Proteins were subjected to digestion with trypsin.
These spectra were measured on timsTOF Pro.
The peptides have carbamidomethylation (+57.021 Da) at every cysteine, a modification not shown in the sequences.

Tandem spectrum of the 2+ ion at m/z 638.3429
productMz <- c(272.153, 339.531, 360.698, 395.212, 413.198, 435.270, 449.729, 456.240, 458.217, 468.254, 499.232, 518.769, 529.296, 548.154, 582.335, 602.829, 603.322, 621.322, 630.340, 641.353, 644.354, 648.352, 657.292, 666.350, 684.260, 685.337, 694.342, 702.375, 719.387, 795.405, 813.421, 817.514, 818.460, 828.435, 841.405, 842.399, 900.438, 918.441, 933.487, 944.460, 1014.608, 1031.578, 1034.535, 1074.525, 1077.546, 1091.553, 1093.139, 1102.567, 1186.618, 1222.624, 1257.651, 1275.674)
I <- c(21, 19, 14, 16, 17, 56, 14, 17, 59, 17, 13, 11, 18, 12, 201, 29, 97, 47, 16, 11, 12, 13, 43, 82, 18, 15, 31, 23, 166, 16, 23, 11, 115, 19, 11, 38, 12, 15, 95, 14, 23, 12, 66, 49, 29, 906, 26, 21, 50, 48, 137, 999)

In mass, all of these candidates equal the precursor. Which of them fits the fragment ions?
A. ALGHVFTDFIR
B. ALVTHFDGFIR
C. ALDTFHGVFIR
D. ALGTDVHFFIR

The answer is ALGTDVHFFIR, option D.

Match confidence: high
Peak labels: y3 = 435.27; b5 = 458.22; y4 = 582.34; y10++ = 602.83; a7 = 666.35; b7 = 694.34; y5-NH3 = 702.38; y5 = 719.39; a8 = 813.42; y6 = 818.46; b8 = 841.41; y7 = 933.49; y8 = 1034.54; y9-NH3 = 1074.53; y9 = 1091.55; y10-H2O = 1186.62; prec = 1275.67